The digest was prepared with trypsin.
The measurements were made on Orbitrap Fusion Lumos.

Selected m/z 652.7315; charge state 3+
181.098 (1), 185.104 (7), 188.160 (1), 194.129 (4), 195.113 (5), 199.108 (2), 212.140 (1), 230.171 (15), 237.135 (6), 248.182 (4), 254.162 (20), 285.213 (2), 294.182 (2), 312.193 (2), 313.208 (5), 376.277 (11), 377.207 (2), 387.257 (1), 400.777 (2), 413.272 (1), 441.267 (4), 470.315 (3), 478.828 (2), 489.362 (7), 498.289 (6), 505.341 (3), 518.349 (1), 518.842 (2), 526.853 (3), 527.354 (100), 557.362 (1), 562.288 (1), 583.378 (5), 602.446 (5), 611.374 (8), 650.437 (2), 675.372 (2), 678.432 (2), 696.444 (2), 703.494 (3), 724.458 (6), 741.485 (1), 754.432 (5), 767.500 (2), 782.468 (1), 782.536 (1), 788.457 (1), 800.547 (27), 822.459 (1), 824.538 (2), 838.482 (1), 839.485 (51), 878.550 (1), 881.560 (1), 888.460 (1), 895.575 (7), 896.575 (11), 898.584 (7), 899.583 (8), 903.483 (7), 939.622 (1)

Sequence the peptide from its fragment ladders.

The 3+ precursor ion, m/z 652.7315, has neutral mass 1955.173 Da.

For the y series, read from the C-terminus and start from water plus a proton (19.018):
y1 376.277: +357.259 = K(+229.16)
y2 489.362: +113.085 = L/I
y3 602.446: +113.084 = L/I
y4 703.494: +101.048 = T
y5 800.547: +97.053 = P
Going from the last y ion to the whole peptide (MH+): 1155.63 = a gap that this step does not resolve

Series: b; read from: N-terminus; start: a proton (1.007):
b1 377.207: +376.200 = M(+15.99) with the terminal +229.16
b3 562.288: +185.081 = tentatively A + N, or G + Q, order unknown
b4 675.372: +113.084 = L/I
b5 788.457: +113.085 = L/I
b6 903.483: +115.026 = D

Joining the ladders at b 903.483 and y 800.547: 253.16 = tentatively P + R, order unknown

Result: [TMT6plex]-M[Oxidation]<185.081>LLD<253.16>PTLLK[TMT6plex], incomplete where a mass is shown. Leu and Ile weigh the same, so both are written L.

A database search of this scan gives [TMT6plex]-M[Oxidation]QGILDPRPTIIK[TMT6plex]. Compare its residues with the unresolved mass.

185.081 = QG (calculated 185.080)
253.16 = PR (calculated 253.154)
Peptide mass: 1955.164 Da (calculated).

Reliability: 99%
Explained peaks: {"y_7^2+": 527.35, "b_6-64": 839.49, "y_5": 800.55, "internal PR": 254.16, "whole tag": 230.17, "y_1": 376.28, "b_4-64": 611.37, "y_2": 489.36, "b_6": 903.48, "b_3-64": 498.29, "b_5-64": 724.46, "y_3": 602.45, "b_2-64": 441.27, "y_6-17^2+": 470.32, "y_4": 703.49, "y_5^2+": 400.78, "internal PRPTII": 678.43, "b_1": 377.21, "internal PTI": 312.19, "y_6^2+": 478.83, "b_4": 675.37, "internal PTI-18": 294.18, "internal PT": 199.11, "y_7-17^2+": 518.84, "b_3": 562.29, "y_7-18^2+": 518.35, "y_5-18": 782.54, "internal PT-18": 181.10, "b_5": 788.46, "y_6-17": 939.62}